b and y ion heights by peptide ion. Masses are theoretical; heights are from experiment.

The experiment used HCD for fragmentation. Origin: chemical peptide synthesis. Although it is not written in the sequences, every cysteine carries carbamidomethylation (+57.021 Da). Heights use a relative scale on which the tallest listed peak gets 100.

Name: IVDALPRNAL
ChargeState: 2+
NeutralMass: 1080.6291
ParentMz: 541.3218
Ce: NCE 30
moz: [869.484, 570.336, 132.102, 213.160, 754.457, 399.224, 328.187, 683.420, 968.552, 473.283, 512.308]
intensity: [100, 75, 44, 33, 25, 20, 18, 15, 13, 2, 2]
ion: ["y8", "y5", "y1", "b2", "y7", "b4", "b3", "y6", "y9", "y4", "b5"]

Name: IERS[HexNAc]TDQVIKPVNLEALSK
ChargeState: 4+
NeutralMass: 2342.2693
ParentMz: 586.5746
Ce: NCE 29
moz: [970.557, 777.448, 234.145, 549.830, 719.935, 485.782, 147.113, 418.266, 1098.652, 547.309, 606.372, 774.436, 347.229, 518.635, 660.393, 243.134, 655.906, 1211.736, 873.504, 399.235]
intensity: [100, 27, 23, 22, 22, 20, 16, 16, 15, 12, 9, 9, 6, 5, 5, 3, 3, 3, 2, 1]
ion: ["y9", "y14^2+", "y2", "y10^2+", "y13^2+", "y9^2+", "y1", "y4", "y10", "y5", "y11^2+", "y7", "y3", "y14^3+", "y6", "b2", "y12^2+", "y11", "y8", "b3"]

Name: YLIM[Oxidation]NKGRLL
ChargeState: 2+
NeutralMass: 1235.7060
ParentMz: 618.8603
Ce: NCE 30
moz: [480.787, 277.155, 847.482, 458.309, 700.446, 960.566, 424.245, 537.329, 553.313, 496.771, 586.404, 390.239, 132.102, 245.186]
intensity: [100, 85, 52, 40, 40, 39, 36, 32, 24, 21, 16, 15, 8, 2]
ion: ["y8^2+", "b2", "y7", "y4", "y6", "y8", "y7^2+", "y9^2+", "b9^2+", "b8^2+", "y5", "b3", "y1", "y2"]